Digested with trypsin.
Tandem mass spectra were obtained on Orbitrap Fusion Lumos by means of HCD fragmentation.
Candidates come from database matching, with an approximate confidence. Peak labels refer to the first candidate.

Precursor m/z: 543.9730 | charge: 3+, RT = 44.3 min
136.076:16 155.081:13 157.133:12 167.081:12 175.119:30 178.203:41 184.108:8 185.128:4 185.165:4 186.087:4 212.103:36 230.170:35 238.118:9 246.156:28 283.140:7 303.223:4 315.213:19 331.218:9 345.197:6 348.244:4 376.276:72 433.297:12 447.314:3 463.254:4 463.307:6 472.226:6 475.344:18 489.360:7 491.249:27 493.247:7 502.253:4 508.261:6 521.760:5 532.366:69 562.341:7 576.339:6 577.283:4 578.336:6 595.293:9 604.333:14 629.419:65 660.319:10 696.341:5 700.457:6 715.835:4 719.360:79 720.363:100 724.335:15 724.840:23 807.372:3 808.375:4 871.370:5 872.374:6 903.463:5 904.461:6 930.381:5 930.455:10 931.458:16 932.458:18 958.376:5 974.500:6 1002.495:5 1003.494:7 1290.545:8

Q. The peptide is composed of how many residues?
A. A total of 11 residues.

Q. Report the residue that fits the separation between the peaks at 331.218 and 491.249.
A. The gap comes to 160.031. The residue that fits is cysteine (C) with carbamidomethylation, residue mass 160.031.

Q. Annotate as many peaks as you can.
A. 376.276 (y1 +K(tmt)) | 475.344 (y2 +V) | 532.366 (y3 +G) | 629.419 (y4 +P) | 315.213 (y4(2+)) | 700.457 (y5 +A) | 331.218 (b1 +(tmt)-T) | 491.249 (b2 +C(cam)) | 604.333 (b3 +L) | 719.360 (b4 +D) | 930.455 (b6 +PN) | 303.223 (a1) | 463.254 (a2) | 576.339 (a3) | 283.140 (int. PNA) | 230.170 (cleaved tag)

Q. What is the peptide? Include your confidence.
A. (tmt)-TC(cam)LDPNAPGVK(tmt)
Match probability: 99%

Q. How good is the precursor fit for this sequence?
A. The calculated m/z is 543.9727, so the error is +0.6 ppm.